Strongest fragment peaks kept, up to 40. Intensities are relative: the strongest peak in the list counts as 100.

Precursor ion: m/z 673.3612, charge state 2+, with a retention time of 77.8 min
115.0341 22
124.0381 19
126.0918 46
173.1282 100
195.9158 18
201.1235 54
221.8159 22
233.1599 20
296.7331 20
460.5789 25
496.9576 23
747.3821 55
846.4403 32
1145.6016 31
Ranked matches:
1. SLEK[+42.0106]VC[+57.0215]ADLIR	strong
PTMs: acetylation on K4 and carbamidomethylation on C6; Explained intensity: 65%; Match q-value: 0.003; Precursor neutral mass: 1344.708 Da
Peak annotations: 747.3821 -> y6, 846.4403 -> y7, 1145.6016 -> y9, 201.1235 -> b2, 173.1282 -> a2, 126.0918 -> Imm-K(ac)-NH3

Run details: The sample was prepared from Mus musculus. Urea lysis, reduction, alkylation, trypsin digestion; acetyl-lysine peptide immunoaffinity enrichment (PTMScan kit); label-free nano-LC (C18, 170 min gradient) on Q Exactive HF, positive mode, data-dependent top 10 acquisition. The sample: strain: 3T3-L1; material: differentiating adipocyte cells; extract: acetyl-lysine peptide immunoaffinity enrichment. Proteins were digested with trypsin. Acquisition instrument: Q Exactive HF.